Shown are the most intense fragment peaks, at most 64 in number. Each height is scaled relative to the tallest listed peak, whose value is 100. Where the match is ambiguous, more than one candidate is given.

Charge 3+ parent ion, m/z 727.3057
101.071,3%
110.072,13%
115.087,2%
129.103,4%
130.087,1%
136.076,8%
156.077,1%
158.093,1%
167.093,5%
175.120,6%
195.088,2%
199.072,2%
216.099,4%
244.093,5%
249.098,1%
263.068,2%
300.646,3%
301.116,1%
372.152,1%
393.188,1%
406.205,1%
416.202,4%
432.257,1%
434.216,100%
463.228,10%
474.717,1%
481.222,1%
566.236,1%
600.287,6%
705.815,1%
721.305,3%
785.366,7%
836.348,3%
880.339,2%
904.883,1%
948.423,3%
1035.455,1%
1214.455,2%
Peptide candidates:
1. (+57.02)-GEQHGSSSGSSSSYGQHGSGSR (favoured)
Fragment matches:
101.071,3% Q immonium
110.072,13% H immonium
115.087,2% ?
129.103,4% ?
130.087,1% ?
136.076,8% Y immonium
156.077,1% ?
158.093,1% y1-NH3
167.093,5% ?
175.120,6% y1
195.088,2% ?
199.072,2% ?
216.099,4% a2
244.093,5% b2
249.098,1% ?
263.068,2% ?
300.646,3% y6++
301.116,1% ?
372.152,1% b3
393.188,1% y8++
406.205,1% y4
416.202,4% ?
432.257,1% ?
434.216,100% ?
463.228,10% y5
474.717,1% y9++
481.222,1% ?
566.236,1% b5
600.287,6% y6
705.815,1% ?
721.305,3% p-H2O+++
785.366,7% y8
836.348,3% y18++
880.339,2% ?
904.883,1% y19++
948.423,3% y9
1035.455,1% y10
1214.455,2% b13-H2O

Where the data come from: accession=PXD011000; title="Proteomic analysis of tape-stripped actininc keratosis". The sample is from Homo sapiens. Conditions of this sample: material: skin stratum corneum (tape strip); clinical group: actinic keratosis lesion. The peptides come from proteins digested with trypsin. Fragment spectra were generated by HCD and measured on Q Exactive.